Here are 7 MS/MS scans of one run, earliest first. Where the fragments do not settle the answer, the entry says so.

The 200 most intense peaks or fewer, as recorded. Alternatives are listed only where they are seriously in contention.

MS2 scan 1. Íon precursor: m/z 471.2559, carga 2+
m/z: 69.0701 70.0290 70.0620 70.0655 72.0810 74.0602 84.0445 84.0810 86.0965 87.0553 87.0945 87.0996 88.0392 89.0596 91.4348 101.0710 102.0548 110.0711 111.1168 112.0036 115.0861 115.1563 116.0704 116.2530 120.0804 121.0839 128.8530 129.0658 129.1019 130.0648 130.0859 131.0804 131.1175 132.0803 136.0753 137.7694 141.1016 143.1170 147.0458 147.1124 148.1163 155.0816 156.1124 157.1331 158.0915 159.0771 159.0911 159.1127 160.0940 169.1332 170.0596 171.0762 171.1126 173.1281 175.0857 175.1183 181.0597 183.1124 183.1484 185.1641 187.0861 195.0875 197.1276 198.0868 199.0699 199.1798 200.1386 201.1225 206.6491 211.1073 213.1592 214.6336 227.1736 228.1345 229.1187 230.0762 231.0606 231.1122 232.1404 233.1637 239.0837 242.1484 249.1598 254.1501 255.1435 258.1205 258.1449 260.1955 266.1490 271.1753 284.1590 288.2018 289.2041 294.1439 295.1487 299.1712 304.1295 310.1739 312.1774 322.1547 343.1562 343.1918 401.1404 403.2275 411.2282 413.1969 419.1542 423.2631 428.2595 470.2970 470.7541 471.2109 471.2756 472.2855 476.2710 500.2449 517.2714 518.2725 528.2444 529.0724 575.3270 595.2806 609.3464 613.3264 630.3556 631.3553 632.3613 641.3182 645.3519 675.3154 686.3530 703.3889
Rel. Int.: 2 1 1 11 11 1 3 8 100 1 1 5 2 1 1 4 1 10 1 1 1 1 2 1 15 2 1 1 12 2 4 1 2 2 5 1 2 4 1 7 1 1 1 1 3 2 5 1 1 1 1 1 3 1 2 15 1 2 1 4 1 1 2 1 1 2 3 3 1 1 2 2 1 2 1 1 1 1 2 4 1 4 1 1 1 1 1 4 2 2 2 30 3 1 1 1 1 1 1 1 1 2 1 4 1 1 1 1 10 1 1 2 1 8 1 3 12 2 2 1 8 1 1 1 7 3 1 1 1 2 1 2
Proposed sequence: VPEVNDLR
Conf.: 0.65
Alternatives: none
Matched peaks:
mz,ion
175.1183,y(1)
288.2018,y(2)
403.2275,y(3)
517.2714,y(4)
197.1276,b(2)
158.0915,y(1)-NH3
271.1753,y(2)-NH3
500.2449,y(4)-NH3
169.1332,a(2)
201.1225,internal-EV-CO
211.1073,internal-EV-H2O
229.1187,internal-EV
230.0762,internal-ND
70.0655,imm. P
72.0810,imm. V
84.0445,imm. E-H2O
86.0965,imm. L/I
87.0553,imm. N
88.0392,imm. D
102.0548,imm. E
87.0996,imm. L/I 13C
289.2041,y(2) 13C
518.2725,y(4) 13C

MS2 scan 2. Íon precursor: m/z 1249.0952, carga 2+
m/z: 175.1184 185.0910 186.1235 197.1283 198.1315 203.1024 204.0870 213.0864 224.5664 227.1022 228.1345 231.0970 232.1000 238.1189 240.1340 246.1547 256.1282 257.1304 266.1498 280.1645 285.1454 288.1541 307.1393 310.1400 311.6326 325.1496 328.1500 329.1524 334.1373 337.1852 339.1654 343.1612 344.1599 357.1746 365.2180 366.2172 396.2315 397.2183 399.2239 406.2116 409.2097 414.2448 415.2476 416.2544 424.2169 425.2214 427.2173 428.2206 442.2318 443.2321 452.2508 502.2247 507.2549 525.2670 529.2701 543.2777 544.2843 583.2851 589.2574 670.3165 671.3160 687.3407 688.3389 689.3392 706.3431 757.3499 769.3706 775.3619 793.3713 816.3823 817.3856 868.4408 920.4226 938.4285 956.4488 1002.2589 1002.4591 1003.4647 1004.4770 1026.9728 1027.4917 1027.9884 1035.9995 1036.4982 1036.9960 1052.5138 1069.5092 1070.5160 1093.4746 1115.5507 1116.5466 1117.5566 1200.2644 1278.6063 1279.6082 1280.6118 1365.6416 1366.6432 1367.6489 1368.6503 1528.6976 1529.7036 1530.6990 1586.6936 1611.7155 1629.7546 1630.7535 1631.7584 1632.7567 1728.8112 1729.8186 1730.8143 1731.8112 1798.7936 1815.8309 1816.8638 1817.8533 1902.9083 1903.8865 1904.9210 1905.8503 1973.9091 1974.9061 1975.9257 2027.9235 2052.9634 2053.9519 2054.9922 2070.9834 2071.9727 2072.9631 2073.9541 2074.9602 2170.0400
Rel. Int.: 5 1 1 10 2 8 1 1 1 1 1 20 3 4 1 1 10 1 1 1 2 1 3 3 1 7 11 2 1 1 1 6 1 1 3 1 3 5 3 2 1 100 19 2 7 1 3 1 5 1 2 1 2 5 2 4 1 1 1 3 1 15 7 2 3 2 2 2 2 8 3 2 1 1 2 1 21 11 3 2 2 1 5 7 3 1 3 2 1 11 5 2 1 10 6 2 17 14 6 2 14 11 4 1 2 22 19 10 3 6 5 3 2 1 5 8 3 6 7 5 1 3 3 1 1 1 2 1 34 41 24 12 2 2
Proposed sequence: unassigned

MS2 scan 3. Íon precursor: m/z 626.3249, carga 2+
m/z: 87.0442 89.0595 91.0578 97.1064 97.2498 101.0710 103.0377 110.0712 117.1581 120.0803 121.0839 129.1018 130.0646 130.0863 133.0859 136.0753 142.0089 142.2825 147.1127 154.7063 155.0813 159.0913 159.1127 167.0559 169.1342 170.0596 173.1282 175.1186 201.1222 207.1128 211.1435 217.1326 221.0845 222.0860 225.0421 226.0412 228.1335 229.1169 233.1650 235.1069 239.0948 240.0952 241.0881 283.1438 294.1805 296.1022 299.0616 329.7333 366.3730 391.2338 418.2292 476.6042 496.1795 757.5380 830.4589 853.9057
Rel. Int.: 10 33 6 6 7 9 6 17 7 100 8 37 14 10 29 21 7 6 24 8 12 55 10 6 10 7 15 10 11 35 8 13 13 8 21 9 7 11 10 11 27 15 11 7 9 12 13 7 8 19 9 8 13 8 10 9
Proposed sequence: not identified

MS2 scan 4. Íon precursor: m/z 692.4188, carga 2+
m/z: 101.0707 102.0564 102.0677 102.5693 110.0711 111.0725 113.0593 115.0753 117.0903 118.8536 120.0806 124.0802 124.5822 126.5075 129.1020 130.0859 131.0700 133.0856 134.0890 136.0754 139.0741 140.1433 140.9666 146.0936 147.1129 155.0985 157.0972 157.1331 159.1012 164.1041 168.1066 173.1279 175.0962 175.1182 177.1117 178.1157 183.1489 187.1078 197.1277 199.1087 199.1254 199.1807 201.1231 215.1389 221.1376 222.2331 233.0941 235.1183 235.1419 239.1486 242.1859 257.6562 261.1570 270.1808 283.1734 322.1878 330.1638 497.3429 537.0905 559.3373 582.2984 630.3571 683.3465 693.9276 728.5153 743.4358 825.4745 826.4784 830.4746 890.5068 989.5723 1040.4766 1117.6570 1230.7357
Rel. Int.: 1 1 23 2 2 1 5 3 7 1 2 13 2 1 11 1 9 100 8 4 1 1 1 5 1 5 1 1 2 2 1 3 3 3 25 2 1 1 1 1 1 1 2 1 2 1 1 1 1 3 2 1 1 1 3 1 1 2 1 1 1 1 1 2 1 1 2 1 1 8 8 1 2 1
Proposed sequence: no peptide assigned

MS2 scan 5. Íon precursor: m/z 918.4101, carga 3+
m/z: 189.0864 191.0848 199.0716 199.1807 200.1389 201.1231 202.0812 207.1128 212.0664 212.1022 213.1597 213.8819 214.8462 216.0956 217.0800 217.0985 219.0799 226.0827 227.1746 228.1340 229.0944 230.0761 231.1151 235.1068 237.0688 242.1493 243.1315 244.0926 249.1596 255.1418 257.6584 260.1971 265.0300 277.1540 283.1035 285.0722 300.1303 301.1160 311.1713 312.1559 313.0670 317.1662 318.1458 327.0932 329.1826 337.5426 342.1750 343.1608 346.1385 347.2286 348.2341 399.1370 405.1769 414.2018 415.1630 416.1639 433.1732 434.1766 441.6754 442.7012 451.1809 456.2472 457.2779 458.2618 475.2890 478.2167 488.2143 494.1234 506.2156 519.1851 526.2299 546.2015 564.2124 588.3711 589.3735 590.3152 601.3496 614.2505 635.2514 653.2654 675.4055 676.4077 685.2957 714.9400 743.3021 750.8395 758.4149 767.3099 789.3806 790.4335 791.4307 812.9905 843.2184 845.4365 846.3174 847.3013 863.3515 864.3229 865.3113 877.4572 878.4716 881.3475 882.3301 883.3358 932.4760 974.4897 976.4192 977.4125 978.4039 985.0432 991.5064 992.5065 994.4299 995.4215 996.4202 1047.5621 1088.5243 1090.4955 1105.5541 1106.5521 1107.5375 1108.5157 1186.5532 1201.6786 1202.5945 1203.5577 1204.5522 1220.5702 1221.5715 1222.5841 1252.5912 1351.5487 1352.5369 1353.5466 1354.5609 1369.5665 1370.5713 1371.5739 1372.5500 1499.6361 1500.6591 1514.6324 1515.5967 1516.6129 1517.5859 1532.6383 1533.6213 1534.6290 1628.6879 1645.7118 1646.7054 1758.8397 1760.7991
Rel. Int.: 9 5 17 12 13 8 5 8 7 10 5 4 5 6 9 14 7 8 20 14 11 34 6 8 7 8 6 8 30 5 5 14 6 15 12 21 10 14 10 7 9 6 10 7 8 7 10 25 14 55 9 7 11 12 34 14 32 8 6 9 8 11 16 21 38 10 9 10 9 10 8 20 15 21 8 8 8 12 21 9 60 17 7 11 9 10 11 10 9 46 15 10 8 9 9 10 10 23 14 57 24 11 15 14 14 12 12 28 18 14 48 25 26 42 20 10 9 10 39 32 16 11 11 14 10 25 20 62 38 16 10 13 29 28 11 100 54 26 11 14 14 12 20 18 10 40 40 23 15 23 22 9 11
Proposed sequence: no peptide assigned

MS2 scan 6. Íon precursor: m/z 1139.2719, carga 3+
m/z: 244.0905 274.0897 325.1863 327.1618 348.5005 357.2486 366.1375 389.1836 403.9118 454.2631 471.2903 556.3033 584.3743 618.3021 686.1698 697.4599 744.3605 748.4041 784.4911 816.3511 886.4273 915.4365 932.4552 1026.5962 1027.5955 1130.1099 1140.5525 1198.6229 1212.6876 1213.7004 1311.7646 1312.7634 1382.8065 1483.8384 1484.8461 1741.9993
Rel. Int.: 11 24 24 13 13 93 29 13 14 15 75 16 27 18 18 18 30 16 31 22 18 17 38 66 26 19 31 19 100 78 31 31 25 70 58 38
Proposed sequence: GGLNSSMSVVGGYGGPGVVGSITAVSVNQSLLNPLK
Conf.: 0.90
Alternatives: none
Mods: none | Theoretical neutral mass: 3414.7817 Da | Bond coverage: 11 of 35 | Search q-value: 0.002 | Protein: Keratin, type II cytoskeletal 8 (KRT8, A0A8C0PN02) | Species: Canis lupus
Matched peaks:
mz,ion
357.2486,y(3)
471.2903,y(4)
584.3743,y(5)
697.4599,y(6)
784.4911,y(7)
1026.5962,y(9)
1212.6876,y(11)
1311.7646,y(12)
1382.8065,y(13)
1483.8384,y(14)
932.4552,b(10)
454.2631,y(4)-NH3
816.3511,b(9)-NH3
915.4365,b(10)-NH3
325.1863,internal-LNP
1027.5955,y(9) 13C
1213.7004,y(11) 13C
1312.7634,y(12) 13C
1484.8461,y(14) 13C

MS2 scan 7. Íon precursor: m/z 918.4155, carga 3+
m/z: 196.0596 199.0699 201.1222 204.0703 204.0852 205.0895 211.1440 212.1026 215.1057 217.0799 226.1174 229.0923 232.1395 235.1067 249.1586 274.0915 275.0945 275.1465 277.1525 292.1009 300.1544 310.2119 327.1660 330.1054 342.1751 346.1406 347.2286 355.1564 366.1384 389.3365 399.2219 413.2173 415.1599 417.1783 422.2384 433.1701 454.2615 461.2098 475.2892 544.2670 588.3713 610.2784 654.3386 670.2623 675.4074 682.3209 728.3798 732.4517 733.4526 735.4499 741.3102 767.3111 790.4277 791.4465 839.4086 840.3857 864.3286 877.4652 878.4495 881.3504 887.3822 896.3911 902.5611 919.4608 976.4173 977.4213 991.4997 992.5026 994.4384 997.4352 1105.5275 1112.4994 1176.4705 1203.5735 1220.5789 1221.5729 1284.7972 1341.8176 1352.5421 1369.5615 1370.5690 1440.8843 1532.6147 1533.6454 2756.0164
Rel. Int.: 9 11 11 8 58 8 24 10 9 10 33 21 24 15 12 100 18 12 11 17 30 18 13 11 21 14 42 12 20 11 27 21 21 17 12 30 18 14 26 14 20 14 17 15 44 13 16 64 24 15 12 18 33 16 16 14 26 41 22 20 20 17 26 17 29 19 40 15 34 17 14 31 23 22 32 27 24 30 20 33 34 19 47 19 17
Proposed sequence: no peptide assigned

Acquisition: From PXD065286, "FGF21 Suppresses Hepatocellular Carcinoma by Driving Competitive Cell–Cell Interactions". Organism: Canis lupus familiaris. MDCK cells with Tet-induced Scrib shRNA, biotin-switch assay, S-nitrosylated cysteines labelled with iodoTMT, anti-FLAG immunoprecipitation of ASK1, tryptic digestion, LC-MS/MS on Q Exactive. Digestion enzyme: trypsin. The instrument in this experiment was Q Exactive.